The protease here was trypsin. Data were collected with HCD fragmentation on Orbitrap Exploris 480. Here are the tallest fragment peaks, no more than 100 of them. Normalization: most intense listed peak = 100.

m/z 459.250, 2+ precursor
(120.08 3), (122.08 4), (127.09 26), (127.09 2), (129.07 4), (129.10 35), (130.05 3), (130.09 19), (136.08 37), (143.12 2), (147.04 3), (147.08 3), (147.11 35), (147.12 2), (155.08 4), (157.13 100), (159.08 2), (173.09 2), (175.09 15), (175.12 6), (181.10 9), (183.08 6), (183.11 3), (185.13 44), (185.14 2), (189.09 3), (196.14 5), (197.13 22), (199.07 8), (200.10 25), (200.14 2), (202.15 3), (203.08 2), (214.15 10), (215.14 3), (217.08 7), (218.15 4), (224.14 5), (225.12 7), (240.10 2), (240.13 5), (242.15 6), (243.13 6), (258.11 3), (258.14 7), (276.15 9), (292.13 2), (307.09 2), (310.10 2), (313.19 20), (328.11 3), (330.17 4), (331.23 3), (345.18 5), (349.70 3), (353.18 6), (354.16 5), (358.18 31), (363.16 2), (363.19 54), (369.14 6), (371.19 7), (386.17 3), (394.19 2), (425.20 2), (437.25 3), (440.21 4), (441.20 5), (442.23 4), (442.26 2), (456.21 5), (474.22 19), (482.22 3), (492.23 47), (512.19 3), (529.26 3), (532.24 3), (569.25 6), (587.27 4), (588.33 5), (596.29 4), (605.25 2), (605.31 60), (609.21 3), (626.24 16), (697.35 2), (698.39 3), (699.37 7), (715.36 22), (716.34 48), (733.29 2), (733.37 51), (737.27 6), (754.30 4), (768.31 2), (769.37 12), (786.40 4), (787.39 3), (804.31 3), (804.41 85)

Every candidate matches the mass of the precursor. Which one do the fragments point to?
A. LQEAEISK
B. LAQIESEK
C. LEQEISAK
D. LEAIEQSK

B = LAQIESEK.

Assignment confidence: 0.99
Marked peaks: 129.10 = y1-H2O+; 130.09 = y1-NH3+; 147.11 = y1+; 157.13 = a2+; 185.13 = b2+; 189.09 = internal ES-CO; 199.07 = internal ES-H2O; 200.10 = internal AQ; 214.15 = internal QI-CO; 215.14 = internal IE-CO; 217.08 = internal ES; 225.12 = internal IE-H2O; 242.15 = internal QI; 243.13 = internal IE; 258.14 = y2-H2O+; 276.15 = y2+; 313.19 = b3+; 330.17 = internal IES; 345.18 = y3-H2O+; 353.18 = internal QIE-H2O; 358.18 = y6-H2O++; 363.19 = y3+; 371.19 = internal QIE; 394.19 = y7-NH3++; 442.23 = internal AQIE; 474.22 = y4-H2O+; 492.23 = y4+; 605.31 = y5+; 715.36 = y6-H2O+; 716.34 = y6-NH3+; 733.37 = y6+; 786.40 = y7-H2O+; 787.39 = y7-NH3+; 804.41 = y7+